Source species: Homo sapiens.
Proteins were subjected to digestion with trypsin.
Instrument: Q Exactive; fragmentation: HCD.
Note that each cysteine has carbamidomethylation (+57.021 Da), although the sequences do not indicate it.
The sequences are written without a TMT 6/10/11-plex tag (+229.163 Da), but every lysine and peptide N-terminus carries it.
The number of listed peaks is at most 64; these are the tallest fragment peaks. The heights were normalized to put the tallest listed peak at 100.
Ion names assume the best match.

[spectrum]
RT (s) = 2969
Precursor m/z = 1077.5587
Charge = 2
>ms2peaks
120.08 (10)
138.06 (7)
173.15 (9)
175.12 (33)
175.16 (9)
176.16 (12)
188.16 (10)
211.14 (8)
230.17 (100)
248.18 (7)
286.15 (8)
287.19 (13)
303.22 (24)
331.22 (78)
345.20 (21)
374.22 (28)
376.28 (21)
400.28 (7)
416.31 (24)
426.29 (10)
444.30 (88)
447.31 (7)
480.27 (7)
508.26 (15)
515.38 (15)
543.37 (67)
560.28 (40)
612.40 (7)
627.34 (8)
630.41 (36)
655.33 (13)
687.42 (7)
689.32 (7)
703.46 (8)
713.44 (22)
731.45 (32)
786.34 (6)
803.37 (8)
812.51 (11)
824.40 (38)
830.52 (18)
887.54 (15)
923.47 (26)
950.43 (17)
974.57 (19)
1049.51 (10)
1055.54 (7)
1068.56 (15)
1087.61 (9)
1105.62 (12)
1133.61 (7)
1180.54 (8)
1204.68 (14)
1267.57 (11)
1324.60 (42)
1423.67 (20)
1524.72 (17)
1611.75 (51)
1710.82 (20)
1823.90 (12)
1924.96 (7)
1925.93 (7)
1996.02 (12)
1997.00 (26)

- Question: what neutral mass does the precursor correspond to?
  2153.103 Da, which is the difference m/z − 1.00728 multiplied by 2.

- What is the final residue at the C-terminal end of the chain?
  R (arginine).

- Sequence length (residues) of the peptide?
  Peptide length = 18 residues.

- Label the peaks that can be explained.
  175.12 [y1+]; 374.22 [y3+]; 560.28 [y5+]; 689.32 [y6+]; 803.37 [y7+]; 950.43 [y8+]; 1049.51 [y9+]; 1180.54 [y10+]; 1267.57 [y11+]; 1324.60 [y12+]; 1423.67 [y13+]; 1524.72 [y14+]; 1611.75 [y15+]; 1710.82 [y16+]; 1823.90 [y17+]; 331.22 [b1+]; 444.30 [b2+]; 543.37 [b3+]; 630.41 [b4+]; 731.45 [b5+]; 830.52 [b6+]; 887.54 [b7+]; 974.57 [b8+]; 1105.62 [b9+]; 1204.68 [b10+]; 286.15 [y2-NH3+]; 786.34 [y7-NH3+]; 426.29 [b2-H2O+]; 612.40 [b4-H2O+]; 713.44 [b5-H2O+]; 812.51 [b6-H2O+]; 1087.61 [b9-H2O+]; 303.22 [a1+]; 416.31 [a2+]; 515.38 [a3+]; 1068.56 [parent-H2O++]; 120.08 [immonium F]; 230.17 [whole tag]

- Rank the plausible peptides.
  TLVSTVGSMVFNEGEAQR
Probability: 0.99

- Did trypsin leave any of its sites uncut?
  There are none.

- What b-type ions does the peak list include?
  b1, b2, b3, b4, b5, b6, b7, b8, b9 and b10.

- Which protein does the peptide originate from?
  Ribosome-binding protein 1 (RRBP1, Q9P2E9), residues 652 to 669.